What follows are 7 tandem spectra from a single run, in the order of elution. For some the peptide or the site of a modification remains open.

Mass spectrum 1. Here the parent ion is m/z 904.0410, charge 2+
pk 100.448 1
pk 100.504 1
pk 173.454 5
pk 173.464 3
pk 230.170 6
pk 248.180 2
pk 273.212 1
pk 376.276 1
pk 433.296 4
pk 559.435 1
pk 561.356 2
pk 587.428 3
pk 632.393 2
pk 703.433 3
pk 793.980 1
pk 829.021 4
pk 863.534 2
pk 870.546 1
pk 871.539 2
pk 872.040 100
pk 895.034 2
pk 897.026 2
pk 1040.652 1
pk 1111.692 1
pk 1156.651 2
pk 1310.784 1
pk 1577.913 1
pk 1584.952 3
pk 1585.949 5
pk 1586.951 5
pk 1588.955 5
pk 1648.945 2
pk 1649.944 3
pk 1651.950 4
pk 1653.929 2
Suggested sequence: [TMT6plex]-K[TMT6plex]AM[Oxidation]EAVAAQGK[TMT6plex] (90%)
Mass error: +1.8 ppm
Marked peaks: y1 = 376.28 | y2 = 433.30 | y3 = 561.36 | y4 = 632.39 | y5 = 703.43 | b1 = 587.43 | y10-CH4SO = 1156.65 | b4-CH4SO = 870.55 | b6-CH4SO = 1040.65 | b7-CH4SO = 1111.69 | b9-CH4SO = 1310.78 | a1 = 559.44 | precursor-CH4SO++ = 872.04 | precursor-H2O++ = 895.03 | cleaved tag = 230.17

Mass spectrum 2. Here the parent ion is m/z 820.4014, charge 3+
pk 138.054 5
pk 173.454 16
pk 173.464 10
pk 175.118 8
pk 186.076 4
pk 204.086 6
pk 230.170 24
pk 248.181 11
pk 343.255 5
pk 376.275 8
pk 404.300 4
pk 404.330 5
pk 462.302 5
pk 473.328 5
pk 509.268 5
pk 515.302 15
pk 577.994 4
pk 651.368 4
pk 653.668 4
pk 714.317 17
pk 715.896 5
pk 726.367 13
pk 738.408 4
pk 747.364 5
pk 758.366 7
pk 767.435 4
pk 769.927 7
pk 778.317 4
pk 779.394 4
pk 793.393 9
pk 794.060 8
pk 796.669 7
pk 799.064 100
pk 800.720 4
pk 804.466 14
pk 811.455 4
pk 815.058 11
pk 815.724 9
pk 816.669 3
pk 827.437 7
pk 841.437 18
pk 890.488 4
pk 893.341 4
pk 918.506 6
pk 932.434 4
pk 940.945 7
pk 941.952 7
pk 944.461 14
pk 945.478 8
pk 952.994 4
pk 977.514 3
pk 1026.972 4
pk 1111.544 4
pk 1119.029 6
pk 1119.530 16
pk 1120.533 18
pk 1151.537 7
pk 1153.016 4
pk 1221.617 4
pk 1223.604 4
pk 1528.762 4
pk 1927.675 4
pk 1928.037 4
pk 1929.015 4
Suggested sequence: [TMT6plex]-IGDQWDK[TMT6plex]QHDMGHMM[Oxidation]R (35%) or [TMT6plex]-IGDQWDK[TMT6plex]QHDMGHM[Oxidation]MR (30%) or [TMT6plex]-IGDQWDK[TMT6plex]QHDM[Oxidation]GHMMR (25%)
Too few site-determining ions to place the modification firmly.
Organism: Homo sapiens
Marked peaks (best match): y1 = 175.12 | y6 = 778.32 | y7 = 893.34 | y10++ = 758.37 | b1 = 343.26 | b3 = 515.30 | b6 = 944.46 | b7++ = 651.37 | b10++ = 841.44 | y6-CH4SO = 714.32 | y10-CH4SO++ = 726.37 | precursor-CH4SO+++ = 799.06 | cleaved tag = 230.17

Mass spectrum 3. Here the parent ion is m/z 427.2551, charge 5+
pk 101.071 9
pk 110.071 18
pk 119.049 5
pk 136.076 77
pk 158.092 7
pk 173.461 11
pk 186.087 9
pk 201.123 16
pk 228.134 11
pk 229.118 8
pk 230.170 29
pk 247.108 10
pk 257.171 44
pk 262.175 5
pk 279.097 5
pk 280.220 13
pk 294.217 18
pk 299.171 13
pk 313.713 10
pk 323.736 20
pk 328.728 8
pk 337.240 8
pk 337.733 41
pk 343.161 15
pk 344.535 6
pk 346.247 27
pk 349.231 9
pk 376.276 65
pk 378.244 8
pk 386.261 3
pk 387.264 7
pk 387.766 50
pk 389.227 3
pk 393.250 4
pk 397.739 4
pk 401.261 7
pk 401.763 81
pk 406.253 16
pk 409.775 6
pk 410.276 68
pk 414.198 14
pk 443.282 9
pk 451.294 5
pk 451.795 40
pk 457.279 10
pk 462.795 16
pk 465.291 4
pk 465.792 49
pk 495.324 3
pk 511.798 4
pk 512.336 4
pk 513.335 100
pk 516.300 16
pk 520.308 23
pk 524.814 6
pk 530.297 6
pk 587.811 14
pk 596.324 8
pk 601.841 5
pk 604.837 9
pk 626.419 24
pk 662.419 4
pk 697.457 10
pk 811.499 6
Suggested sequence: [TMT6plex]-K[TMT6plex]SQQYDLNALHK[TMT6plex] (99%)
Mass error: +1.5 ppm
Marked peaks: y1 = 376.28 | y2 = 513.34 | y2++ = 257.17 | y3 = 626.42 | y3++ = 313.71 | y4 = 697.46 | y4++ = 349.23 | y5 = 811.50 | y5++ = 406.25 | y6++ = 462.80 | y7++ = 520.31 | y8++ = 601.84 | b1++ = 294.22 | b2++ = 337.73 | b3++ = 401.76 | b4++ = 465.79 | b6++ = 604.84 | y2-H2O = 495.32 | y5-NH3++ = 397.74 | y7-NH3++ = 511.80 | b2-H2O++ = 328.73 | b3-NH3++ = 393.25 | b4-NH3++ = 457.28 | b6-NH3++ = 596.32 | int NA-CO = 158.09 | int NA = 186.09 | int DL-CO = 201.12 | int LN = 228.13 | int DL = 229.12 | int YD = 279.10 | int LNA = 299.17 | int DLN = 343.16 | int DLNA = 414.20 | immonium Q = 101.07 | immonium H = 110.07 | immonium Y = 136.08 | cleaved tag = 230.17

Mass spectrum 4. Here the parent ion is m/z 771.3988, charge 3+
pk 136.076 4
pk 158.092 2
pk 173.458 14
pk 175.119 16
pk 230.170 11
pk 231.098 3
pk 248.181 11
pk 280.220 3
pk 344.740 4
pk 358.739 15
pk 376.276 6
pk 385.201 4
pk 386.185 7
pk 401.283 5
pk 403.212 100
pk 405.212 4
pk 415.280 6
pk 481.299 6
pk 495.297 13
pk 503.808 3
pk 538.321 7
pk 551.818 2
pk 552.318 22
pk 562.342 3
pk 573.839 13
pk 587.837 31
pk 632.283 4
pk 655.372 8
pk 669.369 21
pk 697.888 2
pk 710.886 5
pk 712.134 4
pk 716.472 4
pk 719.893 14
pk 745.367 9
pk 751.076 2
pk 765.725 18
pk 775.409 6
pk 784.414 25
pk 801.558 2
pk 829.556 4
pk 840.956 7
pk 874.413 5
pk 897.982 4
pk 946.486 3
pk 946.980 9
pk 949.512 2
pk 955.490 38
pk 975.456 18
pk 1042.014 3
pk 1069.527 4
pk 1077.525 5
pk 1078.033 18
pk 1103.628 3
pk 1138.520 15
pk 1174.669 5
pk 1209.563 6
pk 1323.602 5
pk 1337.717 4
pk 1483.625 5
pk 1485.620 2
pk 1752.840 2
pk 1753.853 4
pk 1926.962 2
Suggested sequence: [TMT6plex]-K[TMT6plex]EIC[Carbamidomethyl]NAYTELNDPMR (99%)
Mass error: +1.7 ppm; Organism: Homo sapiens
Marked peaks: y1 = 175.12 | y3 = 403.21 | y5 = 632.28 | y6 = 745.37 | y7 = 874.41 | y8 = 975.46 | y9 = 1138.52 | y10 = 1209.56 | y11 = 1323.60 | y12 = 1483.63 | b2 = 716.47 | b2++ = 358.74 | b3 = 829.56 | b3++ = 415.28 | b4++ = 495.30 | b5 = 1103.63 | b5++ = 552.32 | b6 = 1174.67 | b6++ = 587.84 | b7++ = 669.37 | b8++ = 719.89 | b9++ = 784.41 | b10++ = 840.96 | b11++ = 897.98 | b12++ = 955.49 | y1-NH3 = 158.09 | y3-H2O = 385.20 | y3-NH3 = 386.19 | b8-H2O++ = 710.89 | b9-H2O++ = 775.41 | b12-H2O++ = 946.49 | b12-NH3++ = 946.98 | a3 = 801.56 | precursor-NH3+++ = 765.73 | int TE = 231.10 | immonium Y = 136.08 | cleaved tag = 230.17

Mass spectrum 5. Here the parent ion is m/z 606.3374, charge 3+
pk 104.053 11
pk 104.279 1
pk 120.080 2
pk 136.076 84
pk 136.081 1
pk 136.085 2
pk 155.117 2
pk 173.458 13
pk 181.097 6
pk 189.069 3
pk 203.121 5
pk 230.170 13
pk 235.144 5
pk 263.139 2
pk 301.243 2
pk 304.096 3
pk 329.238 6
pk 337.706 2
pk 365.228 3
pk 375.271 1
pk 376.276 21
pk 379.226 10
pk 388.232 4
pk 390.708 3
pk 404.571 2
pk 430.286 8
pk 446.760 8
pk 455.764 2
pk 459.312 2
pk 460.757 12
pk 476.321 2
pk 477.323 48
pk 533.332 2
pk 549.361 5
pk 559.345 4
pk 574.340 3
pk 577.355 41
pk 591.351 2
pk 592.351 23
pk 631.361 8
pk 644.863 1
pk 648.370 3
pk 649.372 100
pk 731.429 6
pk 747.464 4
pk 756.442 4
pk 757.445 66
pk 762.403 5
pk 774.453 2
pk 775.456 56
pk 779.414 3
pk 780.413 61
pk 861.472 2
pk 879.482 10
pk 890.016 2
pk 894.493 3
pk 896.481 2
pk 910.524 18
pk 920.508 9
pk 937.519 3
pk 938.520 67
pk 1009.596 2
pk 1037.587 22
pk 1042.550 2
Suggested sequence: [TMT6plex]-VTFPTYVMGDTK[TMT6plex] (99%)
Mass error: +3.1 ppm; Organism: Homo sapiens
Marked peaks: y1 = 376.28 | y2 = 477.32 | y3 = 592.35 | y4 = 649.37 | y5 = 780.41 | y5++ = 390.71 | y6 = 879.48 | y7 = 1042.55 | b1 = 329.24 | b2 = 430.29 | b3 = 577.36 | b5 = 775.46 | b6 = 938.52 | b7 = 1037.59 | y2-H2O = 459.31 | y3-H2O = 574.34 | y4-H2O = 631.36 | y5-H2O = 762.40 | y6-H2O = 861.47 | b3-H2O = 559.35 | b5-H2O = 757.45 | b6-H2O = 920.51 | a1 = 301.24 | a3 = 549.36 | a5 = 747.46 | a6 = 910.52 | a7 = 1009.60 | int MG = 189.07 | int YV-CO = 235.14 | int YV = 263.14 | int MGD = 304.10 | immonium M = 104.05 | immonium F = 120.08 | immonium Y = 136.08 | cleaved tag = 230.17

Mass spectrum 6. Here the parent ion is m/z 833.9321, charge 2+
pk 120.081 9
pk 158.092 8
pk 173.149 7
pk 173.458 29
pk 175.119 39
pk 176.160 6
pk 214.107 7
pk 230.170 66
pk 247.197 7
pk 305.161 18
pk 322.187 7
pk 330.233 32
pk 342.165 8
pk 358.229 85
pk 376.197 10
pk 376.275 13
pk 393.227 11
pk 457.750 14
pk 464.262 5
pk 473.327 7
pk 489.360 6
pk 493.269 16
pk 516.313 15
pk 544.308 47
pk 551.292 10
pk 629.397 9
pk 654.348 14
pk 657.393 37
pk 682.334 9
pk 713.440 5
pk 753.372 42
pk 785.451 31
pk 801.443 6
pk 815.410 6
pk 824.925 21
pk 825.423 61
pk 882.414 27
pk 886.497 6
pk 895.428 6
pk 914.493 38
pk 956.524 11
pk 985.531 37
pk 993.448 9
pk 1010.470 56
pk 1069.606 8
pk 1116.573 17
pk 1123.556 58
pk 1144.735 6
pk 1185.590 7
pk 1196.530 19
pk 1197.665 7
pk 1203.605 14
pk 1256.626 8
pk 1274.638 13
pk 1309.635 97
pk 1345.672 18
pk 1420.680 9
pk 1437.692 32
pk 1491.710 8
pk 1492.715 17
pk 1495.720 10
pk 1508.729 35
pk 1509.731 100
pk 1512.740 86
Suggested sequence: [TMT6plex]-QWLQEAMSAAFR (99%)
Mass error: -0.2 ppm; Organism: Homo sapiens
Marked peaks: y1 = 175.12 | y2 = 322.19 | y3 = 393.23 | y4 = 464.26 | y5 = 551.29 | y6 = 682.33 | y7 = 753.37 | y8 = 882.41 | y9 = 1010.47 | y10 = 1123.56 | y11 = 1309.64 | b1 = 358.23 | b2 = 544.31 | b3 = 657.39 | b4 = 785.45 | b5 = 914.49 | b6 = 985.53 | b7 = 1116.57 | b8 = 1203.61 | b9 = 1274.64 | b10 = 1345.67 | y1-NH3 = 158.09 | y2-NH3 = 305.16 | y3-NH3 = 376.20 | y9-NH3 = 993.45 | b8-H2O = 1185.59 | b9-H2O = 1256.63 | a1 = 330.23 | a2 = 516.31 | a3 = 629.40 | a5 = 886.50 | precursor-H2O++ = 824.93 | precursor-NH3++ = 825.42 | immonium F = 120.08 | cleaved tag = 230.17

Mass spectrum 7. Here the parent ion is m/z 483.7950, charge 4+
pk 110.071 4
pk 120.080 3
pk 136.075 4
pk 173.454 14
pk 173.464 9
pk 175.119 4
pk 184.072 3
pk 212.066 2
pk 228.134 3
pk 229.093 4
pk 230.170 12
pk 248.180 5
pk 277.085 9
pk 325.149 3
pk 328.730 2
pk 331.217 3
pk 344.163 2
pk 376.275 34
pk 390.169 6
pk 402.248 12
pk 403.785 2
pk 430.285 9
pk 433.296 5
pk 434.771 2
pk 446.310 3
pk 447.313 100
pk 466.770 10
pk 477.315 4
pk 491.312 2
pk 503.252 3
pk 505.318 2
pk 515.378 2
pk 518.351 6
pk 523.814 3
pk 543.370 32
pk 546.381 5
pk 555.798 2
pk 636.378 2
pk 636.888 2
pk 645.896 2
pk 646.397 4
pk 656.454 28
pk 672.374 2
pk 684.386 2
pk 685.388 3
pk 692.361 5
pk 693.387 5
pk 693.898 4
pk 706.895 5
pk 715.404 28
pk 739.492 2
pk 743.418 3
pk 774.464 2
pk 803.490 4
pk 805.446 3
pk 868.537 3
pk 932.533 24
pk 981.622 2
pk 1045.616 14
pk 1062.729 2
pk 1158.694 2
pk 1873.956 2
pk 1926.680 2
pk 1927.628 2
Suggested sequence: [TMT6plex]-TVLIM[Oxidation]ELINNVAK[TMT6plex] (99%)
Mass error: -1.1 ppm; Organism: Homo sapiens
Marked peaks: y1 = 376.28 | y2 = 447.31 | y3 = 546.38 | y5 = 774.46 | b1 = 331.22 | b2 = 430.29 | b3 = 543.37 | b4 = 656.45 | b5 = 803.49 | b6 = 932.53 | b7 = 1045.62 | b8 = 1158.69 | b5-CH4SO = 739.49 | b6-CH4SO = 868.54 | b7-CH4SO = 981.62 | a3 = 515.38 | int IN = 228.13 | int NN = 229.09 | int M[Oxidation]E = 277.09 | int IM[Oxidation]E = 390.17 | int LIM[Oxidation]E = 503.25 | cleaved tag = 230.17

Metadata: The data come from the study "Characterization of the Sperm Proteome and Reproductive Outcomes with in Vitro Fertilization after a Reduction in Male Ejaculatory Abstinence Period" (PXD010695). The sample under study is from Homo sapiens. Sample details: material: sperm from semen; clinical group: normal. The digestion used trypsin. How were the spectra acquired? On Orbitrap Fusion, using HCD.